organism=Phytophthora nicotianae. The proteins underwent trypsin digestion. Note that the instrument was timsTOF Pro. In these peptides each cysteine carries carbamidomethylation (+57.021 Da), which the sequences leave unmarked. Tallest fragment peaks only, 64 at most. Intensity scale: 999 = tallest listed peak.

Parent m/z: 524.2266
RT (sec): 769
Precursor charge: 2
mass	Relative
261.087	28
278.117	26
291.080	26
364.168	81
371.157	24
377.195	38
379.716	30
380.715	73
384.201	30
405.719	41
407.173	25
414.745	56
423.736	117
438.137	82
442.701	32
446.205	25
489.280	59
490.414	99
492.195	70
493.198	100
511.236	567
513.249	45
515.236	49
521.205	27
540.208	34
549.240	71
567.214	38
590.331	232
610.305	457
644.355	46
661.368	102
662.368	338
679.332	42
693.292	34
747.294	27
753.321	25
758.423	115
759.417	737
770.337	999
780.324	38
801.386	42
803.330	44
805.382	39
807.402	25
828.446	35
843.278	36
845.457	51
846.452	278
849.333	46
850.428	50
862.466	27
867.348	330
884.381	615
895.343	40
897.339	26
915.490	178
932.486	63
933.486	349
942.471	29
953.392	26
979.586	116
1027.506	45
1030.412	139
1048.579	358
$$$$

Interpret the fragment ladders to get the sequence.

Since the precursor at m/z 524.2266 has charge 2+, its neutral mass is 1046.439 Da.

y ladder (C-terminus first), start = water + proton (19.018):
y ion 364.168: +345.150 = a gap of unknown composition
y ion 511.236: +147.068 = F
y ion 610.305: +99.069 = V
y ion 770.337: +160.032 = C(+57.02)
y ion 884.381: +114.044 = N
Step from the final y ion to the whole peptide (MH+): 163.06 = Y

The steps fix YNCVF[gap 345.150], where a mass stands for residues that they leave open.

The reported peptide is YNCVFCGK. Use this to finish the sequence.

Gap 345.150 -> C(+57.02)GK (345.147)
Peptide mass: 1046.431 Da (calculated).

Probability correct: 99%
Fragment assignments:
261.09	b2-NH3
278.12	b2
364.17	y3
511.24	y4
610.31	y5
770.34	y6
867.35	y7-NH3
884.38	y7
Probably mixed in: LSSPATLNSR/2 at m/z 523.28, with y4 489.28, y5 590.33, y6 661.37, y7 758.42, y8 845.46, y9 932.49